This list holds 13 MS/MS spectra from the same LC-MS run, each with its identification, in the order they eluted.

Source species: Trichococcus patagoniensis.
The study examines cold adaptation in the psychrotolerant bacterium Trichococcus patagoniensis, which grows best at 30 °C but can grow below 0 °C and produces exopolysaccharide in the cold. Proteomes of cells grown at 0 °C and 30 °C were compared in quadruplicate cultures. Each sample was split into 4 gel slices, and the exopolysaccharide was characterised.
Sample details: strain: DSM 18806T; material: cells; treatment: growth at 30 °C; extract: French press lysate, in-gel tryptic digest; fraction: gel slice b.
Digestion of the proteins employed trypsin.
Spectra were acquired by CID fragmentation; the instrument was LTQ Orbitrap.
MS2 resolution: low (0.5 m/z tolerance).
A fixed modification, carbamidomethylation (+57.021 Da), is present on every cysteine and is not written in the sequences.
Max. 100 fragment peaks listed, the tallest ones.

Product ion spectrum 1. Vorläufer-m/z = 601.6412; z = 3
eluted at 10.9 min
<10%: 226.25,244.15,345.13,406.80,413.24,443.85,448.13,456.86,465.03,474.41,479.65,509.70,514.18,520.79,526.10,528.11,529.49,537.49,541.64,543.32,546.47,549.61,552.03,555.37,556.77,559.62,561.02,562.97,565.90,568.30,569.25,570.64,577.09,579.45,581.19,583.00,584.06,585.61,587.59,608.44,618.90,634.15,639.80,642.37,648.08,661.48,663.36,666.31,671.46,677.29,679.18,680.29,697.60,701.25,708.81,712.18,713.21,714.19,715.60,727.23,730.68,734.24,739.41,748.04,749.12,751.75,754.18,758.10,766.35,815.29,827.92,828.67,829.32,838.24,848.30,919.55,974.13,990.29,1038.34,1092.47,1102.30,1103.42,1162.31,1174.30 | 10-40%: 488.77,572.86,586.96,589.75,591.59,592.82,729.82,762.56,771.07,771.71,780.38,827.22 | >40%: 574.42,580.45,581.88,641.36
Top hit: RQQLDADM[Oxidation]QKEVTPK
Probability correct: 99%
Measured neutral mass: 1801.902 Da
Peak labels: 345.13 [y(3)], 488.77 [y(8)++], 526.10 [b(4)], 546.47 [y(9)++], 572.86 [y(10)-H2O++], 581.88 [y(10)++], 641.36 [b(5)], 642.37 [b(5) isotope], 701.25 [y(6)], 712.18 [b(6)], 713.21 [b(6) isotope], 729.82 [b(12)++], 771.71 [b(13)-NH3++ or b(13)-H2O++], 780.38 [b(13)++], 827.22 [b(7)], 829.32 [y(7)], 1102.30 [b(9)], 1103.42 [b(9) isotope]

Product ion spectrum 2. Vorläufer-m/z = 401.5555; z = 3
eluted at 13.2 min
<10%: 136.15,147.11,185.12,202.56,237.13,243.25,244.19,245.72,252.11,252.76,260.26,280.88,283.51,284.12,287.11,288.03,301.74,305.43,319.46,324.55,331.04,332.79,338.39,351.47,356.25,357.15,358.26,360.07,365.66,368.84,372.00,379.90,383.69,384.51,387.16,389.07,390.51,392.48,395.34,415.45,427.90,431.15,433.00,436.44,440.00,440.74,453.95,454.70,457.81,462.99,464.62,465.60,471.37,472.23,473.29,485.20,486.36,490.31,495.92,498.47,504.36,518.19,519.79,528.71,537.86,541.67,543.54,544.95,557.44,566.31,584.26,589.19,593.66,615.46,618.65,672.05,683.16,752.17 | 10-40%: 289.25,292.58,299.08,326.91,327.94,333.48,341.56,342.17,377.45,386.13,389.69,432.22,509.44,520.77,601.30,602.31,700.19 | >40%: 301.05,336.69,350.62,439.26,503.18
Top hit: SRNDQVATALK
Probability correct: 99%
Measured neutral mass: 1201.645 Da
Peak labels: 147.11 [y(1)], 244.19 [b(2)], 252.11 [y(5)++], 301.05 [b(5)++], 331.04 [y(3)], 341.56 [b(6)-H2O++], 350.62 [b(6)++], 365.66 [y(7)++], 386.13 [b(7)++], 432.22 [y(4)], 473.29 [b(4)], 485.20 [y(5)-H2O], 486.36 [y(5)-H2O isotope], 503.18 [y(5)], 504.36 [y(5) isotope], 601.30 [b(5)], 700.19 [b(6)]

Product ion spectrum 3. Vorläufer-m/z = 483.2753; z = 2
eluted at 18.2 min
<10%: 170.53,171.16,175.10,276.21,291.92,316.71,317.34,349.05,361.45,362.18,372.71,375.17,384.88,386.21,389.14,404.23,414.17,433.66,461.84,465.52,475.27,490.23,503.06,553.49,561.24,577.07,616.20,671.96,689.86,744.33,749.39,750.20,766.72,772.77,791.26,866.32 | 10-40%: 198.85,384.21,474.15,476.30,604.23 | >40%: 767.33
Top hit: VVYQSLTR
Probability correct: 99%
Measured neutral mass: 964.536 Da
Peak labels: 171.16 [a(2)], 175.10 [y(1)], 198.85 [b(2)], 276.21 [y(2)], 362.18 [b(3)], 384.21 [y(6)++], 389.14 [y(3)], 433.66 [y(7)++], 474.15 [parent-H2O++], 476.30 [y(4)], 490.23 [b(4)], 577.07 [b(5)], 604.23 [y(5)], 749.39 [y(6)-H2O], 767.33 [y(6)], 791.26 [b(7)], 866.32 [y(7)]

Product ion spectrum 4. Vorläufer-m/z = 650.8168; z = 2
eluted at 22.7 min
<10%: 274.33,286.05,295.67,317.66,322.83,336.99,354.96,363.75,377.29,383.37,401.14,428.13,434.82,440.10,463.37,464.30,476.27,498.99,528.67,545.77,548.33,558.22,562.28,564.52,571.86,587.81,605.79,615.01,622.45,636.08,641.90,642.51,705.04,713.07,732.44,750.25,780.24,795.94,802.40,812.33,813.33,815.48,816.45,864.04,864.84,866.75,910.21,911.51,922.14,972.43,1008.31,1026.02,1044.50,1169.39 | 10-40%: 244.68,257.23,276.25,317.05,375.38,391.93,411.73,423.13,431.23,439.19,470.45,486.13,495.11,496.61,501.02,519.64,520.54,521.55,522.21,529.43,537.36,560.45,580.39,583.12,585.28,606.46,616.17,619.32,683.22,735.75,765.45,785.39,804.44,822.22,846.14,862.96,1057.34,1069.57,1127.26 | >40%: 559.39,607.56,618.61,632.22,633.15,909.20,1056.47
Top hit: MLFSGEDVM[Oxidation]KK
Probability correct: 99%
Measured neutral mass: 1299.619 Da
Peak labels: 391.93 [b(3)], 411.73 [y(7)++], 528.67 [y(9)++], 585.28 [y(10)++], 636.08 [y(5)], 780.24 [b(7)], 822.22 [y(7)], 909.20 [y(8)], 910.21 [y(8) isotope], 1008.31 [b(9)-H2O], 1056.47 [y(9)], 1057.34 [y(9) isotope], 1169.39 [y(10)]

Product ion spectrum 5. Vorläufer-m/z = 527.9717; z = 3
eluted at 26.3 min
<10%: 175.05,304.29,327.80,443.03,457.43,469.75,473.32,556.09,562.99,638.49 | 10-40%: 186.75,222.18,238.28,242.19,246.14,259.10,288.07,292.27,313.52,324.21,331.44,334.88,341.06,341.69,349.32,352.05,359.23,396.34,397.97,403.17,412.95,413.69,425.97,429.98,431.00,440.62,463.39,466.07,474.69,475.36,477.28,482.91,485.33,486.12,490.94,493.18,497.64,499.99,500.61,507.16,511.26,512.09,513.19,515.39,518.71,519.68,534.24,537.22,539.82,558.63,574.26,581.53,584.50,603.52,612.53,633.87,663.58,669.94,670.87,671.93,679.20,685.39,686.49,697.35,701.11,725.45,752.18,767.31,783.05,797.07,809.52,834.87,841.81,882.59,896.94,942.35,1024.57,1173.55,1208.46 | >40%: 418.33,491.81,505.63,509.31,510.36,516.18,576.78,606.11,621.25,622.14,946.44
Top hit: IKVPSLEEQQAIAR
Probability correct: 99%
Measured neutral mass: 1580.893 Da
Peak labels: 175.05 [y(1)], 242.19 [b(2)], 246.14 [y(2)], 324.21 [b(3)-NH3], 359.23 [y(3)], 429.98 [y(4)], 513.19 [b(9)++], 558.63 [y(5)], 576.78 [b(10)++], 612.53 [b(11)++], 621.25 [y(11)++], 638.49 [b(6)], 670.87 [y(12)++], 686.49 [y(6)], 1024.57 [b(9)]

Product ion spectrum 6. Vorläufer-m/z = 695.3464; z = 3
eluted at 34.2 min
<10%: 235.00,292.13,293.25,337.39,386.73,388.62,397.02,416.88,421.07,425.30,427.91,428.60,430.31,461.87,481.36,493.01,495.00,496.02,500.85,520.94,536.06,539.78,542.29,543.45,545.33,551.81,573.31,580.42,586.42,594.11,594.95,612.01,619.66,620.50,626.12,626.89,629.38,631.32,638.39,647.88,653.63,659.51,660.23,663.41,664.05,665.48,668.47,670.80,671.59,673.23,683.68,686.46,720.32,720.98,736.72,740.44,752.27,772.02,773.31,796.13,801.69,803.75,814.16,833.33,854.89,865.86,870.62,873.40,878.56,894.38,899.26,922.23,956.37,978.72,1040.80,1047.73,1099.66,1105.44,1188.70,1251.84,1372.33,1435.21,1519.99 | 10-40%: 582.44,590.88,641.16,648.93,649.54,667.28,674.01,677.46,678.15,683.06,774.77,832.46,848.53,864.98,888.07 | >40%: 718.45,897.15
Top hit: YKEDIALFGEM[Oxidation]GFKTYR
Probability correct: 90%
Measured neutral mass: 2083.017 Da
Peak labels: 641.16 [y(16)+++], 649.54 [b(5)], 674.01 [y(11)-H2O++], 683.06 [y(11)++], 718.45 [y(12)++], 832.46 [y(14)++], 864.98 [b(15)-H2O++], 888.07 [y(15)-H2O++], 897.15 [y(15)++], 1047.73 [y(8)], 1251.84 [y(10)]

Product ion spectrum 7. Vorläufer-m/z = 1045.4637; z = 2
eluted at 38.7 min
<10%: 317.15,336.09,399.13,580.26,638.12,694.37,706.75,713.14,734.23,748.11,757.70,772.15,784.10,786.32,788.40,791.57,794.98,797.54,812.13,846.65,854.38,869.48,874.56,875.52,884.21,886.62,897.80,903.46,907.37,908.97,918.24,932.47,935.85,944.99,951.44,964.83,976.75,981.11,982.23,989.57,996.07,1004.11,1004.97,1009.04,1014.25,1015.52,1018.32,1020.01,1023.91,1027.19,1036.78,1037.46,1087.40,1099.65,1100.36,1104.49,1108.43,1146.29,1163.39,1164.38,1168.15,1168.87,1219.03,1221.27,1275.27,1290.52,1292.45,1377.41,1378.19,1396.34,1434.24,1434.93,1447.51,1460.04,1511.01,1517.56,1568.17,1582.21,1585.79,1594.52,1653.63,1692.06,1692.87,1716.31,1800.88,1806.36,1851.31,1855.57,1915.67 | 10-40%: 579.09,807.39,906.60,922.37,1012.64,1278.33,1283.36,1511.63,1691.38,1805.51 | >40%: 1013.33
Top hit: HM[Oxidation]NPCGVGIADDIDAAFDR
Probability correct: 99%
Measured neutral mass: 2088.913 Da
Peak labels: 579.09 [y(5)], 580.26 [y(5) isotope], 713.14 [b(6)], 794.98 [b(7)-NH3], 807.39 [y(7)], 812.13 [b(7)], 922.37 [y(8)], 976.75 [y(18)++], 982.23 [b(9)], 1108.43 [y(10)], 1168.15 [b(11)], 1221.27 [y(11)], 1278.33 [y(12)], 1283.36 [b(12)], 1377.41 [y(13)], 1396.34 [b(13)], 1511.63 [b(14)], 1594.52 [y(15)], 1653.63 [b(16)], 1691.38 [y(16)], 1805.51 [y(17)], 1806.36 [y(17) isotope], 1915.67 [b(18)]

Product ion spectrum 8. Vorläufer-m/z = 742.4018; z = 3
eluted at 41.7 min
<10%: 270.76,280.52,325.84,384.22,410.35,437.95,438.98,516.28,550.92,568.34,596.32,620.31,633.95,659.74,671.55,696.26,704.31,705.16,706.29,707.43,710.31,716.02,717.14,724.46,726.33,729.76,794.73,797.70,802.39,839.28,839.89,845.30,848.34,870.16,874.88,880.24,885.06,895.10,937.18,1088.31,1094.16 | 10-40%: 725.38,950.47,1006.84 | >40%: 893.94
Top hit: VLLLPTDPNDDKNIIM[Oxidation]EIR
Probability correct: 90%
Measured neutral mass: 2224.184 Da
Peak labels: 596.32 [y(15)+++], 724.46 [a(7)], 885.06 [y(15)-H2O++], 893.94 [y(15)++], 950.47 [y(16)++], 1006.84 [y(17)++]

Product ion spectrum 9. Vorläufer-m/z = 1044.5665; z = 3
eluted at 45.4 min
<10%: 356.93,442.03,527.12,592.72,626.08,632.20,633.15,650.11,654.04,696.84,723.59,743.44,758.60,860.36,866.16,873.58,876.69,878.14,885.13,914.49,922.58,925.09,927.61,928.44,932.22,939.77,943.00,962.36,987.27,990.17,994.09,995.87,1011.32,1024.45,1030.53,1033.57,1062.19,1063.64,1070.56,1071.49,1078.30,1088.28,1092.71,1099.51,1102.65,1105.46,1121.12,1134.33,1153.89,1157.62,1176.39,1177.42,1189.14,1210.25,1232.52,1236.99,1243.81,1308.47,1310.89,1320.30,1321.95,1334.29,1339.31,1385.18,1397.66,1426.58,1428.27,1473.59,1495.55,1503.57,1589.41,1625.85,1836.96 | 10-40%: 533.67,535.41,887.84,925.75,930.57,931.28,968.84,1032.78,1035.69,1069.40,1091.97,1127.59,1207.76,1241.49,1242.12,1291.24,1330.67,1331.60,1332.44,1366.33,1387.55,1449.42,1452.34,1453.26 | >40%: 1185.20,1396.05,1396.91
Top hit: QVLPIVIDAGTNNEQLLEDPLYLGNKHK
Probability correct: 90%
Measured neutral mass: 3130.678 Da
Peak labels: 535.41 [y(9)++], 931.28 [y(25)+++], 968.84 [y(26)+++], 1063.64 [y(18)++], 1069.40 [y(9)], 1070.56 [y(9) isotope], 1091.97 [y(19)++], 1127.59 [y(20)++], 1185.20 [y(21)++], 1242.12 [y(22)++], 1291.24 [y(23)++], 1387.55 [y(25)-H2O++ or y(25)-NH3++], 1396.05 [y(25)++], 1453.26 [y(26)++]

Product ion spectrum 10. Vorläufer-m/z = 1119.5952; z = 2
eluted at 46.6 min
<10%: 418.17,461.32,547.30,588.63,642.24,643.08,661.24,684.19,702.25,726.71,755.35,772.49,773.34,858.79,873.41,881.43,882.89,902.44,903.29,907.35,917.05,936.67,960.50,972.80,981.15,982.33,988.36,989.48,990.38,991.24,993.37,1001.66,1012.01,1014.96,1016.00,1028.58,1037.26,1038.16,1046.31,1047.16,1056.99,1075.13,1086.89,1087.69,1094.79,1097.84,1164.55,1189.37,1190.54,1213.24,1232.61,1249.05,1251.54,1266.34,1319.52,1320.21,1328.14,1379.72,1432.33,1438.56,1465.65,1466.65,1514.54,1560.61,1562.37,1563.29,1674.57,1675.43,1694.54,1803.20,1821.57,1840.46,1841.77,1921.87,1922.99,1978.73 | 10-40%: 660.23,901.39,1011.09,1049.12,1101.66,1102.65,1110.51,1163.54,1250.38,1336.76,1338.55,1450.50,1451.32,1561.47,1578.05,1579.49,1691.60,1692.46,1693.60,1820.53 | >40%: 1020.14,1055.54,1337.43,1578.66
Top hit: KAPTFDQLSSNFEILETGIK
Probability correct: 99%
Measured neutral mass: 2237.176 Da
Peak labels: 418.17 [y(4)], 547.30 [y(5)], 660.23 [y(6) or b(6)], 755.35 [y(7)-H2O], 773.34 [y(7)], 873.41 [a(8)], 901.39 [b(8)], 988.36 [b(9)], 989.48 [b(9) isotope], 1011.09 [y(18)-H2O++], 1020.14 [y(18)++], 1046.31 [b(19)++ or y(19)-H2O++], 1049.12 [y(9)], 1055.54 [y(19)++], 1110.51 [parent-H2O++], 1163.54 [y(10)], 1164.55 [y(10) isotope], 1189.37 [b(11)], 1190.54 [b(11) isotope], 1250.38 [y(11)], 1251.54 [y(11) isotope], 1337.43 [y(12)], 1338.55 [y(12) isotope], 1450.50 [y(13)], 1451.32 [y(13) isotope], 1465.65 [b(13)], 1466.65 [b(13) isotope], 1560.61 [b(14)-H2O or y(14)-H2O], 1561.47 [b(14)-NH3 or y(14)-NH3], 1578.66 [y(14)], 1579.49 [y(14) isotope], 1674.57 [b(15)-NH3], 1675.43 [b(15)-NH3 isotope], 1691.60 [b(15)], 1692.46 [b(15) isotope], 1820.53 [b(16)], 1821.57 [b(16) isotope], 1921.87 [b(17)], 1922.99 [b(17) isotope], 1978.73 [b(18)]

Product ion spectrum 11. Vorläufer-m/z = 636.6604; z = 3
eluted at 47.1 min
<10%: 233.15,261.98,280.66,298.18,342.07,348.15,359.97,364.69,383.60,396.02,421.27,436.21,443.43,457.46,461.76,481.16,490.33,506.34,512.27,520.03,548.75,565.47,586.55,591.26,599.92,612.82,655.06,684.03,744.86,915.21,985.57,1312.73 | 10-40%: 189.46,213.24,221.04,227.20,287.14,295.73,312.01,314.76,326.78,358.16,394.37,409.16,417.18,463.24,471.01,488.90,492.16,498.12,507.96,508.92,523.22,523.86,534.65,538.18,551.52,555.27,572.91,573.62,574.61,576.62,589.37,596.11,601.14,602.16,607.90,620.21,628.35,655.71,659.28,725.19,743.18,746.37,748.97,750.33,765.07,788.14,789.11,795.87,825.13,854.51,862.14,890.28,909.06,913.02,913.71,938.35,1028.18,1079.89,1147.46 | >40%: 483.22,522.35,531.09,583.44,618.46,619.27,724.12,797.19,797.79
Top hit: GSAVPALFAVYQDATGNAR
Probability correct: 98%
Measured neutral mass: 1906.959 Da
Peak labels: 342.07 [y(3)-H2O], 359.97 [y(3)], 417.18 [y(4)], 457.46 [b(10)++], 483.22 [b(6)], 498.12 [y(9)++], 583.44 [y(11)++], 589.37 [y(6)], 743.18 [b(8)], 746.37 [b(15)++], 748.97 [y(14)++], 797.79 [y(15)++], 1312.73 [y(12)]

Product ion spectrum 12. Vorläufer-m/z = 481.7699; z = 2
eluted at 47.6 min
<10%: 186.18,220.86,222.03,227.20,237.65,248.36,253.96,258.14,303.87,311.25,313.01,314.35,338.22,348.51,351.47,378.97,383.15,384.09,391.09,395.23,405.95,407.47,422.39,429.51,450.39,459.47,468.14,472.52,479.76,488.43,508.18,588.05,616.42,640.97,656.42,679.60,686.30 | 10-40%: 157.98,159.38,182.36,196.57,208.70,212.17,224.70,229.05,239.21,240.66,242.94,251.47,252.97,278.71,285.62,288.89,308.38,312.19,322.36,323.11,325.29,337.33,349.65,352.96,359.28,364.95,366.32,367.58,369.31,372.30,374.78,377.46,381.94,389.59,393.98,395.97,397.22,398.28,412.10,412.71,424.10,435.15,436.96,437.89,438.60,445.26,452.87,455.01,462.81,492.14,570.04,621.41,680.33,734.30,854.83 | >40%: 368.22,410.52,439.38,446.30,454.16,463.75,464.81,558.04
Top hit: LDILDAFR
Probability correct: 90%
Measured neutral mass: 961.525 Da
Peak labels: 157.98 [y(1)-NH3], 229.05 [b(2)], 311.25 [y(5)++], 367.58 [y(6)++], 508.18 [y(4)], 570.04 [b(5)], 621.41 [y(5)], 734.30 [y(6)]

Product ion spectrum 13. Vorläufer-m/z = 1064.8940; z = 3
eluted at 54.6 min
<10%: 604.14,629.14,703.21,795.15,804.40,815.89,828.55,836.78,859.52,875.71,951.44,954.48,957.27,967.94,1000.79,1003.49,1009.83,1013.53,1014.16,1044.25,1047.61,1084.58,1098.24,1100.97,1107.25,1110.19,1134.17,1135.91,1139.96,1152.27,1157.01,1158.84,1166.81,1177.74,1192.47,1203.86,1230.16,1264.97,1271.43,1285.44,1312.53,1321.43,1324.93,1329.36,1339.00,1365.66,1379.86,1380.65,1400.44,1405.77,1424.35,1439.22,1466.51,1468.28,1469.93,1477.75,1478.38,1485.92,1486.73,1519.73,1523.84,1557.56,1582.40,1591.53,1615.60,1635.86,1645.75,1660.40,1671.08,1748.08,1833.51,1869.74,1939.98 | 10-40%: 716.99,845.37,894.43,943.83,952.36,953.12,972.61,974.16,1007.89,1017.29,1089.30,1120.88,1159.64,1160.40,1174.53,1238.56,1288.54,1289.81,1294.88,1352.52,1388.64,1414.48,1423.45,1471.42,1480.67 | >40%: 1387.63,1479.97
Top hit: EKEFLQSAGVSIAQFAVVENAEQLDAAISK
Probability correct: 99%
Measured neutral mass: 3191.660 Da
Peak labels: 604.14 [y(6)], 629.14 [b(5)-H2O], 845.37 [y(8)], 894.43 [b(17)-H2O++], 952.36 [y(18)++], 953.12 [b(18)++], 1017.29 [b(19)++], 1089.30 [b(10)], 1110.19 [b(21)++], 1159.64 [y(11)], 1174.53 [b(22)++], 1238.56 [b(23)++], 1288.54 [y(12)], 1289.81 [b(12)], 1294.88 [b(24)++], 1352.52 [b(25)++], 1387.63 [y(13)], 1388.64 [y(13) isotope], 1423.45 [b(27)++], 1468.28 [y(28)++], 1479.97 [b(28)++], 1635.86 [b(15)]